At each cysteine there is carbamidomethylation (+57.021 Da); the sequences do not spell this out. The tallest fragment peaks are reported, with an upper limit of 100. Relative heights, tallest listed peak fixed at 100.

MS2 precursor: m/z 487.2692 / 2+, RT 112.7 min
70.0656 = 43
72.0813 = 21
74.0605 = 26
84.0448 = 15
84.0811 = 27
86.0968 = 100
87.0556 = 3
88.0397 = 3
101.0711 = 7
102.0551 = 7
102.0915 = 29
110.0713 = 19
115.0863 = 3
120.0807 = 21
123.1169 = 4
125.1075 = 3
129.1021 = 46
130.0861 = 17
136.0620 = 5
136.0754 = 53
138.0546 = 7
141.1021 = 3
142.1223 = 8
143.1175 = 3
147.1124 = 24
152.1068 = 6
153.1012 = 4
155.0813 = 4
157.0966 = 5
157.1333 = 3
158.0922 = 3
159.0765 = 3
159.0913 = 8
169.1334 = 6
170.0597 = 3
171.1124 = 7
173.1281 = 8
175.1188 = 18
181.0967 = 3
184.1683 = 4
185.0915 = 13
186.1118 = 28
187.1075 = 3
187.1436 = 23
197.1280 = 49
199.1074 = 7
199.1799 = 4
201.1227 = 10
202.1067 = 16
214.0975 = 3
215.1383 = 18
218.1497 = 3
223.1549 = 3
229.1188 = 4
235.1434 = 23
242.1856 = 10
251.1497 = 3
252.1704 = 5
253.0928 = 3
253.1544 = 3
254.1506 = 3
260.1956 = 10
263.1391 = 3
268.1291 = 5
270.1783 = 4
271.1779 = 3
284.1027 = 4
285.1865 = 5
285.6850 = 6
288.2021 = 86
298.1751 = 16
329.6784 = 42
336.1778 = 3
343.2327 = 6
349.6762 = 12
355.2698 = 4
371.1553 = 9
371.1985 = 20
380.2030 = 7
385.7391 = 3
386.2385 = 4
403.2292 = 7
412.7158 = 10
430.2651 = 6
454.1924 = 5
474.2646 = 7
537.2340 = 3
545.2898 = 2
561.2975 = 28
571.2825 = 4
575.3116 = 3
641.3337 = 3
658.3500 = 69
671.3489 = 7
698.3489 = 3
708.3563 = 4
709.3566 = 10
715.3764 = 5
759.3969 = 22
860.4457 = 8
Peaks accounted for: 175.1188: y1 +R | 288.2021: y2 +L | 403.2292: y3 +D | 474.2646: y4 +A | 561.2975: y5 +S | 658.3500: y6 +P | 329.6784: y6^2 | 759.3969: y7 +T | 380.2030: y7^2 | 860.4457: y8 +T | 215.1383: b2 +LT | 158.0922: y1-NH3 | 271.1779: y2-NH3 | 371.1985: y7-H2O^2 | 197.1280: b2-H2O | 298.1751: b3-H2O | 187.1436: a2 | 157.0966: internal PS-CO | 159.0765: internal SA | 171.1124: internal TP-CO | 181.0967: internal TP-H2O | 185.0915: internal PS | 199.1074: internal TP | 201.1227: internal DL-CO | 229.1188: internal DL | 371.1553: internal PSAD | 70.0656: immonium P | 74.0605: immonium T | 86.0968: immonium L/I | 88.0397: immonium D
Rank 1: LTTPSADLR (prob. 99%)
Molecular formula: C41H72N12O15 | Error: -0.2 ppm | Intensity explained: 52% | Cleavages seen: 8 of 8 | Protein: Sodium- and chloride-dependent GABA transporter 3 (slc6a11b, A0AC58GRB1) | Location: 573-581 | Protein's organism: Danio rerio | Observed mass: 972.524 Da | Stretches of unproven order: none
Probable second peptide in the scan: YVYDSPVK [z=2] - 147.1124: y1 | 263.1391: b2 | 343.2327: y3 | 430.2651: y4 | 545.2898: y5 | 708.3563: y6

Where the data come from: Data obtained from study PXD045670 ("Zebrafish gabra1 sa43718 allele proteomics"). Taxon: Danio rerio. Sample details: material: whole brain homogenate. The proteins had been digested by trypsin. Instrument of acquisition: Q Exactive.